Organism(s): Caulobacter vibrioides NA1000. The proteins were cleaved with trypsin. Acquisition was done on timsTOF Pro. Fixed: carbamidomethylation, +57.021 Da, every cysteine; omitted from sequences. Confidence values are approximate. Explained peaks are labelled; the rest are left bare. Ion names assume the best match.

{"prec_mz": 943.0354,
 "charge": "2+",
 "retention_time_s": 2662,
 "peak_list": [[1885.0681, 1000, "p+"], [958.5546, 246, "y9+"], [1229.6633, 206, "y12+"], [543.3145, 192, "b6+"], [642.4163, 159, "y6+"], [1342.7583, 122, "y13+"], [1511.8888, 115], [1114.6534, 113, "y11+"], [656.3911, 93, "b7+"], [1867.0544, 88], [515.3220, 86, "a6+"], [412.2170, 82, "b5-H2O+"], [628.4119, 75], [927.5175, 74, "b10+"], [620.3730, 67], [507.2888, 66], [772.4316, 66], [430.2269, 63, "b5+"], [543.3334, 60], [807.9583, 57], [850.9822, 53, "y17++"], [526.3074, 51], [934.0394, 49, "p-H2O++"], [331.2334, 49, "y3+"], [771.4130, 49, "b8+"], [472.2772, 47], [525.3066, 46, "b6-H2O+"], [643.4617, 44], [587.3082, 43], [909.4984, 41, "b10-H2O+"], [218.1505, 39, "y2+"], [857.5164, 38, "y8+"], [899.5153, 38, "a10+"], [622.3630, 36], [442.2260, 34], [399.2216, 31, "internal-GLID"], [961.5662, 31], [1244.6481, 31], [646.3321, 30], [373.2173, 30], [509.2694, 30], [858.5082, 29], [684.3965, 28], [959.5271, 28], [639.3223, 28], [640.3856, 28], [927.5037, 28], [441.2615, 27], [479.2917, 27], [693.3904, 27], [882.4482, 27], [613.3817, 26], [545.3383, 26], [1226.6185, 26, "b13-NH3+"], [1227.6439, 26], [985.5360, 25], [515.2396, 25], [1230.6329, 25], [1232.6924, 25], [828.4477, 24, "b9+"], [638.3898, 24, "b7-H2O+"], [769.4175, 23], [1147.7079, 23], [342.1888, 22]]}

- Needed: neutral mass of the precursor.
  1884.056 Da, calculated as (m/z − 1.00728) × 2.

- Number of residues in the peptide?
  The peptide has 19 residues.

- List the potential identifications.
  LASTGLIDGVTTNPTLIAK
How sure: 99%